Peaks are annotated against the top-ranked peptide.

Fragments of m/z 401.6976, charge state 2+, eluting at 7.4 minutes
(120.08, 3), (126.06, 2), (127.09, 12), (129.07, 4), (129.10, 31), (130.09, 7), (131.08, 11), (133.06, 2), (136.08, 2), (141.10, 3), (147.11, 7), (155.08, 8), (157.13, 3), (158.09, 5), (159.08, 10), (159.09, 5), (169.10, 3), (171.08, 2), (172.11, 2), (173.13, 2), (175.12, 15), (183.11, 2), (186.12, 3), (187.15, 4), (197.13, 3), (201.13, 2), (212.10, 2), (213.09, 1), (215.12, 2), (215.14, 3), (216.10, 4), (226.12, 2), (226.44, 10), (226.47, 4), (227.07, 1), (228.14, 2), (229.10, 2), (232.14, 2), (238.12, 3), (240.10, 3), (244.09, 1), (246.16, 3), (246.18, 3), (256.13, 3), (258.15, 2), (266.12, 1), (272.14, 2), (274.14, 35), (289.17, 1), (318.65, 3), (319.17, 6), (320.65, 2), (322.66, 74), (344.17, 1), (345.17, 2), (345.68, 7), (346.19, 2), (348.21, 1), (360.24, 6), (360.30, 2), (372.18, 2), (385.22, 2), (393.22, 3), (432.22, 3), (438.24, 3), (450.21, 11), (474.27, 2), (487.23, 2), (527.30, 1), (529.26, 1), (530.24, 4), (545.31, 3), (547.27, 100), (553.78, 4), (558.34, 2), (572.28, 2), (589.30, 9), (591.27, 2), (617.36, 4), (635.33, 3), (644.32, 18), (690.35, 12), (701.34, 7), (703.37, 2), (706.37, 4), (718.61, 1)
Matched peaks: 127.09 [int GP-CO], 131.08 [a2], 155.08 [int GP], 158.09 [y1-NH3], 159.08 [b2], 175.12 [y1], 228.14 [a3], 229.10 [int PM], 238.12 [b3-H2O], 256.13 [b3], 274.14 [y5++], 319.17 [y3], 322.66 [y6++], 450.21 [y4], 529.26 [y5-H2O], 530.24 [y5-NH3], 547.27 [y5], 644.32 [y6], 701.34 [y7]
Call: TGPPMGSR
Probability: 99%
Could also be: none close
Formula: C32H55N11O11S | Calculated monoisotopic mass: 801.3803 Da | Precursor error: +0.4 ppm | Explained intensity: 59% | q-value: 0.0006 | Protein: Eukaryotic translation initiation factor 4H (EIF4H, Q15056) | Residues: 176-183 | Protein's organism: Homo sapiens | Precursor neutral mass: 801.381 Da | Order not shown by the fragments: G6-S7

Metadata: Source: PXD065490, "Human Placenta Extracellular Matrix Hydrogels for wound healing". organism=Homo sapiens. Recorded for this sample: material: decellularized placental extracellular matrix. Protease: trypsin. For these measurements the instrument was Orbitrap Exploris 480.